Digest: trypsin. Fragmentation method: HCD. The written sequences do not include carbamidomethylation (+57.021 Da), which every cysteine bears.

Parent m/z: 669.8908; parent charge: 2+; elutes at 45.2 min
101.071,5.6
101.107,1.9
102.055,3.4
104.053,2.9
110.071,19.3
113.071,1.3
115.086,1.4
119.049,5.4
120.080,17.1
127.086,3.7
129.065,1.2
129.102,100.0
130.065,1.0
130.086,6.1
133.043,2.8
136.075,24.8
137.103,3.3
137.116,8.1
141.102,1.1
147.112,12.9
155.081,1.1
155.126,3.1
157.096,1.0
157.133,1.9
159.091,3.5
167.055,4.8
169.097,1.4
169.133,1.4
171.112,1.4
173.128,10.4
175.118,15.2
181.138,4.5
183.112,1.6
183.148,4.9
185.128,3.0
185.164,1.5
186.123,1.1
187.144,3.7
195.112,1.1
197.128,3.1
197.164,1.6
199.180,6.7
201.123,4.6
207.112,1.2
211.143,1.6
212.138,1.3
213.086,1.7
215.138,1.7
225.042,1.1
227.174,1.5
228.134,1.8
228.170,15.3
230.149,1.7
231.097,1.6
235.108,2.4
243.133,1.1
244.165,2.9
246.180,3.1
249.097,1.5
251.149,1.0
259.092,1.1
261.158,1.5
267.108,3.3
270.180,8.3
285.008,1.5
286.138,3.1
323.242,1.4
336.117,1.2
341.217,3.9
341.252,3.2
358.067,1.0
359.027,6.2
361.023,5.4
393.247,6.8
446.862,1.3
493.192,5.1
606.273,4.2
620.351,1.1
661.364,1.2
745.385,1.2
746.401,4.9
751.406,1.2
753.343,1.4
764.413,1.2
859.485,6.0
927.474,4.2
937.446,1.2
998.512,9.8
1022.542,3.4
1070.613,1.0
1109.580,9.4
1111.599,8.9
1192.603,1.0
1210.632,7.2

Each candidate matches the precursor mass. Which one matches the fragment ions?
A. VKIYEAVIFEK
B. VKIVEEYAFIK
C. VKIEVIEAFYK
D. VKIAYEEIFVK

D
Ion matches (b and y): 6 for A, 6 for B, 6 for C and 10 for D.

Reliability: 90%
Matched peaks: 147.112 = y1 | 246.180 = y2 | 393.247 = y3 | 764.413 = y6 | 927.474 = y7 | 998.512 = y8 | 1111.599 = y9 | 620.351 = y10^2 | 228.170 = b2 | 341.252 = b3 | 129.102 = y1-H2O | 130.086 = y1-NH3 | 746.401 = y6-H2O | 211.143 = b2-NH3 | 323.242 = b3-H2O | 661.364 = parent-NH3^2 | 493.192 = int(AYEE) | 101.107 = immonium K | 102.055 = immonium E | 120.080 = immonium F | 136.075 = immonium Y